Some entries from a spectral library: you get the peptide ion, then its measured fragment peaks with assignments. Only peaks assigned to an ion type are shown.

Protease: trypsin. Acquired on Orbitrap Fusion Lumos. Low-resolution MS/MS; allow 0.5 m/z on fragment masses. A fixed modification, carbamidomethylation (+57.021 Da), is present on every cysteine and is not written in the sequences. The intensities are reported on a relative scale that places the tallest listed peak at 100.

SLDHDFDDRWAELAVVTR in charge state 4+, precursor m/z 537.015
175.27; 2% (y(1)) | 237.86; 2% (y(4)++) | 276.26; 6% (y(2)) | 375.37; 26% (y(3)) | 474.37; 27% (y(4)) | 545.44; 14% (y(5)) |
568.35; 2% (b(5)) | 644.52; 10% (b(10)++) | 680.09; 16% (b(11)++) | 715.48; 2% (b(6)) | 735.55; 5% (b(12)-H2O++) | 744.61; 100% (b(12)++) |
792.09; 5% (b(13)-H2O++) | 801.16; 51% (b(13)++) | 827.61; 4% (b(14)-H2O++) | 830.37; 4% (b(7)) | 836.65; 34% (b(14)++) | 886.19; 3% (b(15)++) |
945.41; 2% (b(8)) | 1487.64; 4% (b(12))
How sure: 0.99

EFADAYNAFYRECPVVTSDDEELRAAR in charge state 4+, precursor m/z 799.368
249.17; 9% (a(2)) | 422.86; 10% (y(7)++) | 445.27; 18% (b(4)-H2O) | 480.50; 10% (y(8)++) | 516.14; 8% (b(5)-H2O) | 668.67; 10% (y(17)+++) |
681.49; 12% (y(12)++) | 722.95; 14% (y(18)+++) | 771.95; 27% (y(19)+++) | 779.29; 17% (y(14)++) | 795.70; 28% (y(20)+++) | 833.72; 68% (y(21)+++) |
882.34; 13% (b(8)) | 888.09; 78% (y(22)+++) | 911.72; 67% (y(23)+++) | 950.12; 70% (y(24)+++) | 973.81; 100% (y(25)+++)
How sure: 0.99